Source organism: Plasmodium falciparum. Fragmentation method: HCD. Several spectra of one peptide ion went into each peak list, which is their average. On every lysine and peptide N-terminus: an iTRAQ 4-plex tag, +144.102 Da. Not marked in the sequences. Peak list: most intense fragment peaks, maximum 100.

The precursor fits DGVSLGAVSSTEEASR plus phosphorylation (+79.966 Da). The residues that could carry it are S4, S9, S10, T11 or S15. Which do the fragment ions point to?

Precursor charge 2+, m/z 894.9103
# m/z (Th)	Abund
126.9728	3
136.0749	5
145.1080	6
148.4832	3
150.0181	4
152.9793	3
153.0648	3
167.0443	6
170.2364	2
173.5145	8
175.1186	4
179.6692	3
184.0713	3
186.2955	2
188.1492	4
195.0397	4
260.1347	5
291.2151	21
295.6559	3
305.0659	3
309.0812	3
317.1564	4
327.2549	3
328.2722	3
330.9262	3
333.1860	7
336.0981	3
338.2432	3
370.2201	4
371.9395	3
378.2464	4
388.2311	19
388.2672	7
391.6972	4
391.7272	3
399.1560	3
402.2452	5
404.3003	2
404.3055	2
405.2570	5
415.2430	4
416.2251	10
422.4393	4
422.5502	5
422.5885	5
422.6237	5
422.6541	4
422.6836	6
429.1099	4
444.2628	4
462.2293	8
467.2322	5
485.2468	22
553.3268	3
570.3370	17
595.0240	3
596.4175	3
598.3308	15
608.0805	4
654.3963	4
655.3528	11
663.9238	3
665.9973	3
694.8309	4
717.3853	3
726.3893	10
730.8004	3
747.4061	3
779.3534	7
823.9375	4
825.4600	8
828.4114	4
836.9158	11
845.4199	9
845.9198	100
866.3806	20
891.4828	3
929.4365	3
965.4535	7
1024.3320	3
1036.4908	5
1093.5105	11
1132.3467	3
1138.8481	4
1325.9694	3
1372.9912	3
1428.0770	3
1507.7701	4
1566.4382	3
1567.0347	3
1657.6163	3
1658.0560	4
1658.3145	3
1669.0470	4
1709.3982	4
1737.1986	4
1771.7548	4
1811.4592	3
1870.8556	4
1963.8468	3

It is S4, and not S9, that fits y8 at 866.3806, y9 at 965.4535 and y11 at 1093.5105. When tested against y7 at 779.3534, y8 at 866.3806 and y11 at 1093.5105, the placement at S4 holds and the placement at S10 does not. S4 fits y7 at 779.3534, y8 at 866.3806 and y11 at 1093.5105; the alternative, T11, fails to. Localized to S4: DGVS[Phospho]LGAVSSTEEASR.

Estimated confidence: 99%
Annotated peaks: cleaved tag at 145.1080, y1 at 175.1186, b1 at 260.1347, b2 at 317.1564, y3 at 333.1860, a3 at 388.2311, b3 at 416.2251, y4 at 462.2293, b4-H3PO4 at 485.2468, b5-H3PO4 at 598.3308, b6-H3PO4 at 655.3528, b7-H3PO4 at 726.3893, y7 at 779.3534, b8-H3PO4 at 825.4600, parent-H3PO4²⁺ at 845.9198, y8 at 866.3806, y9 at 965.4535, y10 at 1036.4908, y11 at 1093.5105